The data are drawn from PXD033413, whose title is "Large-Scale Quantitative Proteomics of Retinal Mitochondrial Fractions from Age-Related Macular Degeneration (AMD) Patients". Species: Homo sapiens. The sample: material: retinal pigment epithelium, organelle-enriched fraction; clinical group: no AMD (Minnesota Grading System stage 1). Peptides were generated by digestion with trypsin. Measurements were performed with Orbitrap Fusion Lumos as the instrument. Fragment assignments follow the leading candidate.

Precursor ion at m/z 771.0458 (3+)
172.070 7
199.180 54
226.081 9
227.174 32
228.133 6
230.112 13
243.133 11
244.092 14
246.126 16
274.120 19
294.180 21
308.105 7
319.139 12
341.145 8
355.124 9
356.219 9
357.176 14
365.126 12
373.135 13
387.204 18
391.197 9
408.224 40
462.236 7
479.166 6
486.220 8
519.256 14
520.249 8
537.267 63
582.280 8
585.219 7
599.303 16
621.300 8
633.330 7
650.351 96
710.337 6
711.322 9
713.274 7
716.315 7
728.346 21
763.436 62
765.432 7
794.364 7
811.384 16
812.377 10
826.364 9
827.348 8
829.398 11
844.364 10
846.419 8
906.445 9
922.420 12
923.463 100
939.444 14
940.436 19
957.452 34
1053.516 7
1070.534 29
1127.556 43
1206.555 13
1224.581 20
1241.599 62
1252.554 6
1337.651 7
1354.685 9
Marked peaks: 294.180 y2, 408.224 y3, 537.267 y4, 650.351 y5, 763.436 y6, 923.463 y7, 462.236 y7++, 1127.556 y9, 621.300 y10++, 1354.685 y11, 227.174 b2, 356.219 b3, 599.303 b5, 728.346 b6, 829.398 b7, 957.452 b8, 1070.534 b9, 1241.599 b11, 391.197 y3-NH3, 519.256 y4-H2O, 633.330 y5-NH3, 906.445 y7-NH3, 1337.651 y11-NH3, 582.280 b5-NH3, 710.337 b6-H2O, 711.322 b6-NH3, 811.384 b7-H2O, 939.444 b8-H2O, 1053.516 b9-NH3, 1224.581 b11-NH3, 199.180 a2, 172.070 internal-NG, 226.081 internal-EN-H2O, 228.133 internal-IN, 230.112 internal-TQ, 243.133 internal-LE, 244.092 internal-EN, 246.126 internal-C(+57.02)I-CO, 274.120 internal-C(+57.02)I, 308.105 internal-FC(+57.02), 319.139 internal-NGF, 355.124 internal-ENE-H2O, 357.176 internal-LEN, 365.126 internal-GFC(+57.02), 373.135 internal-ENE, 387.204 internal-C(+57.02)II, 486.220 internal-LENE
Rank 1: LLENEETQINGFC(+57.02)IIENFK
Match confidence: firm, 99%
Modifications: carbamidomethylation on C13
Formula: C102H159N25O34S
Mass error: -2.0 ppm
Explained intensity: 87%
Order taken from the database: N4-E5, F18-K19